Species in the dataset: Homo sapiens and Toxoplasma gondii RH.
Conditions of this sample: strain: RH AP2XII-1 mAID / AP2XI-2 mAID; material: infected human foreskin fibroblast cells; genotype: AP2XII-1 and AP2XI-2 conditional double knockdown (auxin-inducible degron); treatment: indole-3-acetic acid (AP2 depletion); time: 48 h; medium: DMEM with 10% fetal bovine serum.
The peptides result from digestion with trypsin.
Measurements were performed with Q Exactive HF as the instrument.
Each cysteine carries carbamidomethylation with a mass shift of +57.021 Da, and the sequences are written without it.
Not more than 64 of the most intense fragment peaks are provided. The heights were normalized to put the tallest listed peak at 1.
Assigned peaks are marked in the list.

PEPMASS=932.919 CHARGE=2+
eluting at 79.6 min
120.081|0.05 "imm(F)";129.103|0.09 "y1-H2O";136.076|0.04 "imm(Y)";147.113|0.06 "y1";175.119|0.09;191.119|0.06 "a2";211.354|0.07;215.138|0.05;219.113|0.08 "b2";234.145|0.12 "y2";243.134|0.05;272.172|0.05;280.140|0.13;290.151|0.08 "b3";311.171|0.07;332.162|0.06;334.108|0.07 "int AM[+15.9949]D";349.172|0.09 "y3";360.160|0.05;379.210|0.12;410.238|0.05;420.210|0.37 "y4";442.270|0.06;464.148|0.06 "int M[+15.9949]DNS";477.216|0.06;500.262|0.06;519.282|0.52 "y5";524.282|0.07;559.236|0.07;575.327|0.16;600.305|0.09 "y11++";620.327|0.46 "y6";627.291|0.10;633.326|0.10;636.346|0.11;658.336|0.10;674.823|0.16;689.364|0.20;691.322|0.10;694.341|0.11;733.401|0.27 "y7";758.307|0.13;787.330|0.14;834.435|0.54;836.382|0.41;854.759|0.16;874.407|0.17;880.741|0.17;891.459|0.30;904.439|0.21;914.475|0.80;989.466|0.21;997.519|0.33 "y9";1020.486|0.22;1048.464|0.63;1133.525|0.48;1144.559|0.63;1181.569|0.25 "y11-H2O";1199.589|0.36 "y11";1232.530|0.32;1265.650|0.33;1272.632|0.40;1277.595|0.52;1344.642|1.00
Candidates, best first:
* AFAM[+15.9949]DNSDTYLTVADSK 0.99
Theoretical neutral mass: 1863.8197 Da | Matched intensity: 26% | Backbone bonds with an ion: 11 of 16 | Source protein: Mitotic checkpoint protein BUB3, putative (BN1205_006410, B9PQ50) | Neutral mass: 1863.823 Da | Residues whose order the peaks leave open: A1-F2, M4-N6, S7-D8, T9-Y10